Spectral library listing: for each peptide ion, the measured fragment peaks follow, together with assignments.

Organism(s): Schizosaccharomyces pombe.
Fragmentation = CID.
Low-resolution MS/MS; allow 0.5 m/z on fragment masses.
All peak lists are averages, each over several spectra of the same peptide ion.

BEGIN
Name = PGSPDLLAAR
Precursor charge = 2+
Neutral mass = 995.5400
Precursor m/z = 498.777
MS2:
155.00, 6 b2; 175.20, 3 y1; 242.10, 22 b3; 243.20, 2; 246.30, 4;
272.20, 18 y5^2; 282.20, 15; 283.30, 2; 317.30, 11 y3; 318.40, 2;
366.90, 3; 378.60, 4; 385.10, 3; 391.00, 2; 394.90, 4;
399.00, 3; 410.40, 2; 412.70, 100 y8-H2O^2; 414.30, 3; 421.80, 16 y8^2;
424.90, 2; 426.20, 2 a5; 430.30, 12 y4; 431.30, 2 y4 M+1; 436.20, 3 b5-H2O;
441.40, 6; 448.60, 4; 453.20, 2; 454.20, 14 b5; 455.00, 3;
462.10, 6; 463.10, 2; 466.60, 2; 469.30, 2; 470.30, 4;
475.60, 8; 477.10, 2; 478.60, 2; 480.30, 11; 481.20, 11;
482.20, 3; 483.50, 3; 484.20, 3; 486.90, 3; 489.90, 84 precursor-H2O^2;
508.10, 3; 521.10, 2; 543.30, 25 y5; 544.40, 5 y5 M+1; 549.20, 2 b6-H2O;
567.30, 3 b6; 641.30, 2; 658.30, 4 y6; 662.10, 2; 680.40, 5 b7;
699.70, 3; 751.50, 2; 755.40, 45 y7; 756.40, 15 y7 M+1; 824.40, 2 y8-H2O;
842.40, 18 y8; 843.40, 5 y8 M+1; 899.40, 9 y9; 900.40, 3 y9 M+1
END
Chance of being right: 0.99